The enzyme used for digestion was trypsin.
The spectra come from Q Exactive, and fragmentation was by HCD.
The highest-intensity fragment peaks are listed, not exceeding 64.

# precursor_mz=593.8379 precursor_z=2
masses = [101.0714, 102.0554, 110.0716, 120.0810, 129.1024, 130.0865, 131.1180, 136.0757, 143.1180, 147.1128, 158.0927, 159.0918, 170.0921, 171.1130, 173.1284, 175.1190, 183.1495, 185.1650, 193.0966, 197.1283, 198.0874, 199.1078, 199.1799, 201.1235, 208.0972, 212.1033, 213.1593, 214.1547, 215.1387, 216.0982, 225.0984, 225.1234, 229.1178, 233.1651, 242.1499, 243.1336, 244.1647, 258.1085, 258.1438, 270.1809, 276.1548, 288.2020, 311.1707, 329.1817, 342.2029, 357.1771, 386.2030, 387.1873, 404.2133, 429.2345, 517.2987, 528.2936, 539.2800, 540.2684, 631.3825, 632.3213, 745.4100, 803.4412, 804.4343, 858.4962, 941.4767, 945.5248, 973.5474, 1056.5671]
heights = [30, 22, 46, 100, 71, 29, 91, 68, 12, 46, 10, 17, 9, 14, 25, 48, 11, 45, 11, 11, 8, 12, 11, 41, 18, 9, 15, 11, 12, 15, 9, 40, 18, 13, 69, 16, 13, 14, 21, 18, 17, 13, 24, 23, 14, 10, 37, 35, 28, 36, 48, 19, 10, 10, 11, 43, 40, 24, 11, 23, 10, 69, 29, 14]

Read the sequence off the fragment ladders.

From precursor m/z 593.8379 and charge 2+, the neutral mass comes to 1185.661 Da.

Take water plus a proton (19.018) as the start and read the y series from the C-terminus:
y1 147.1128: +128.0950 = K
y2 276.1548: +129.0420 = E
y3 404.2133: +128.0585 = Q
y4 517.2987: +113.0854 = L/I
y5 632.3213: +115.0226 = D
y6 745.4100: +113.0887 = L/I
y7 858.4962: +113.0862 = L/I
y8 945.5248: +87.0286 = S
Whole peptide (MH+) minus the last y ion: 241.14 = maybe L/I + Q; order not shown

Start at 1.007 (a proton) and follow the b series from the N-terminus:
b2 242.1499: +241.1426 = maybe L/I + Q; order not shown
b3 329.1817: +87.0318 = S

So far the sequence reads [gap 241.1426]SLLDLQEK, with masses in place of the unread parts. Leu and Ile weigh the same, so both are written L.

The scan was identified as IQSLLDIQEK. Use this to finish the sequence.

Gap 241.1426 -> IQ (241.143)
Total: 1185.661 Da calculated, 1185.661 Da from the precursor.

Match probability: 99%
Peak identities: [(101.0714, "immonium Q"), (102.0554, "immonium E"), (129.1024, "y1-H2O"), (130.0865, "y1-NH3"), (147.1128, "y1"), (214.1547, "a2"), (225.1234, "b2-NH3"), (242.1499, "b2"), (258.1438, "y2-H2O"), (276.1548, "y2"), (311.1707, "b3-H2O"), (329.1817, "b3"), (342.2029, "internal LLD"), (357.1771, "internal DIQ"), (386.2030, "y3-H2O"), (387.1873, "y3-NH3"), (404.2133, "y3"), (429.2345, "internal SLLD"), (517.2987, "y4"), (528.2936, "y9-H2O++"), (632.3213, "y5"), (745.4100, "y6"), (858.4962, "y7"), (945.5248, "y8"), (1056.5671, "y9-NH3")]